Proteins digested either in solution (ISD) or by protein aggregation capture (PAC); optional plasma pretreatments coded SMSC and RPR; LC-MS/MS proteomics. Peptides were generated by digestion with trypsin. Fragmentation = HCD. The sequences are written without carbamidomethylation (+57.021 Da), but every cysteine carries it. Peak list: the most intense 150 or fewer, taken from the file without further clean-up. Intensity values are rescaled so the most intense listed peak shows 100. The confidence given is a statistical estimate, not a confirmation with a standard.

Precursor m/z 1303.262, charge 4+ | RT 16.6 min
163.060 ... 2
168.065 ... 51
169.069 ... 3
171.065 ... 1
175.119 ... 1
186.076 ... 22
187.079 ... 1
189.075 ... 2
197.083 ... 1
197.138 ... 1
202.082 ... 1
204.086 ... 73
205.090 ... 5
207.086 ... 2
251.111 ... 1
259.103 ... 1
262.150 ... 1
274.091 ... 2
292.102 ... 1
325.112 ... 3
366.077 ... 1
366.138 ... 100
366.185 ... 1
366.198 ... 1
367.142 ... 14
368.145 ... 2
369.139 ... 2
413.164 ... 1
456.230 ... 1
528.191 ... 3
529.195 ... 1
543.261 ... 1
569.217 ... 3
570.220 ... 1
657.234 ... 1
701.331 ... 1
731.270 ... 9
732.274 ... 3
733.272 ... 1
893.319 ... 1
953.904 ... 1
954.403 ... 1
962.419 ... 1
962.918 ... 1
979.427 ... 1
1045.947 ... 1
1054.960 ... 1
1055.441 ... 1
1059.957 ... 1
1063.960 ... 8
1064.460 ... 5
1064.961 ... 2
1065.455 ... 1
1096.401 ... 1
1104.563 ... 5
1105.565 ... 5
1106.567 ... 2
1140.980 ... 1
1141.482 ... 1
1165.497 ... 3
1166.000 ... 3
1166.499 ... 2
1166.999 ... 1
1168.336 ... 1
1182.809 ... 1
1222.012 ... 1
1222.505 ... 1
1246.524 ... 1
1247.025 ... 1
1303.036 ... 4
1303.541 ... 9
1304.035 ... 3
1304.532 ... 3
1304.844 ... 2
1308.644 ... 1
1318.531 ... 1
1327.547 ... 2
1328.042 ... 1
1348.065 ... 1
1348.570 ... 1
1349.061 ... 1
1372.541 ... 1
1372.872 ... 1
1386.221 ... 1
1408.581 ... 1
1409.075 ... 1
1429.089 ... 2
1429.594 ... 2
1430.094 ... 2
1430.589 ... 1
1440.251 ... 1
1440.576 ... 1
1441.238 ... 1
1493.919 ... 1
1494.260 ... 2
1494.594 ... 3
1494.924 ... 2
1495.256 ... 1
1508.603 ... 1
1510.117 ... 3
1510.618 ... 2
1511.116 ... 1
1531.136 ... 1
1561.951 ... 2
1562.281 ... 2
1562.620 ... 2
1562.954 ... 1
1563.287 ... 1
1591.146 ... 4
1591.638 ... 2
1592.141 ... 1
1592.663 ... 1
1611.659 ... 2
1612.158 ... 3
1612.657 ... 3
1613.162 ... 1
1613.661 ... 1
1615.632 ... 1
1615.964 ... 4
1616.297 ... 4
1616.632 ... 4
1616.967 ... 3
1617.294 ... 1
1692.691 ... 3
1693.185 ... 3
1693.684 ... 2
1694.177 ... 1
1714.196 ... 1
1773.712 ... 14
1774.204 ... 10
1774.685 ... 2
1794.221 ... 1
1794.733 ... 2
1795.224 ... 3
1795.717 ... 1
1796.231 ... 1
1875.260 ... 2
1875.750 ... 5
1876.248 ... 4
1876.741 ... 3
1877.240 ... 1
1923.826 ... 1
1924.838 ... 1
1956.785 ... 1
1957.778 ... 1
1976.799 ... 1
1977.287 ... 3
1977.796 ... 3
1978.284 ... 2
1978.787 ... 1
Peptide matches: no confident match
Precursor neutral mass: 5209.019 Da